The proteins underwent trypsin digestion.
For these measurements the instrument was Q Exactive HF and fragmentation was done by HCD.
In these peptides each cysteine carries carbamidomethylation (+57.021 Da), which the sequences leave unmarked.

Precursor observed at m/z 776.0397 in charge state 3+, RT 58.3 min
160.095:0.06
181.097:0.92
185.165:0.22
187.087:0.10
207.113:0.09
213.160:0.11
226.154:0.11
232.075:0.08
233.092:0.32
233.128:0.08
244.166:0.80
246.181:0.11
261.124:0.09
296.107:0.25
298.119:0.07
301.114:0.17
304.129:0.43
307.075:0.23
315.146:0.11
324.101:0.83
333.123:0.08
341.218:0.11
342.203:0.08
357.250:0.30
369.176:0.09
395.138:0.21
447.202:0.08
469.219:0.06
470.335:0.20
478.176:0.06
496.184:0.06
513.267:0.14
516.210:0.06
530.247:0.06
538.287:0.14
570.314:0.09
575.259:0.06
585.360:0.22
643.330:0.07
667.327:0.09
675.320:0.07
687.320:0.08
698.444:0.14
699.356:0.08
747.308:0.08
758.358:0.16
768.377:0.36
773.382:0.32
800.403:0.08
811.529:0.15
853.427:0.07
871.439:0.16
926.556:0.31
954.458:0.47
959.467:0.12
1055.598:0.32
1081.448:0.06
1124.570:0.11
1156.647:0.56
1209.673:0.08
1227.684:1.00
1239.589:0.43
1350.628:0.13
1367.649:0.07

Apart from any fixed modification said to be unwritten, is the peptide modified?
Yes, this peptide has deamidation on N10.

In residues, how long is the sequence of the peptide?
Residues: 19.

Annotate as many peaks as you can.
246.181 = y(2), 538.287 = y(4), 667.327 = y(5), 768.377 = y(6), 954.458 = y(7), 1124.570 = y(9), 1239.589 = y(10), 1367.649 = y(11), 213.160 = b(2), 341.218 = b(3), 513.267 = b(5), 773.382 = b(7), 959.467 = b(8), 469.219 = y(7)-NH3++, 1350.628 = y(11)-NH3, 675.320 = y(11)-H2O++, 185.165 = a(2), 301.114 = internal QGD, 447.202 = internal PYW, 575.259 = internal PYWQ, 747.308 = internal PYWQN[Deamidated]G

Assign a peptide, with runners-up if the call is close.
LVQGDPYWQN[Deamidated]GIWTEYEVK
Confidence in the match: near certain, 99%

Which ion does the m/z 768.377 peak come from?
The peak at m/z 768.377 belongs to y(6), i.e. the last 6 residues (TEYEVK), charge 1+.

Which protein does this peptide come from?
Ssl2595 protein (ssl2595, P73587), residues 65 to 83.

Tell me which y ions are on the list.
y2, y4, y5, y6, y7, y9, y10 and y11.

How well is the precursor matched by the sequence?
The calculated m/z is 776.0391, so the error is +0.8 ppm.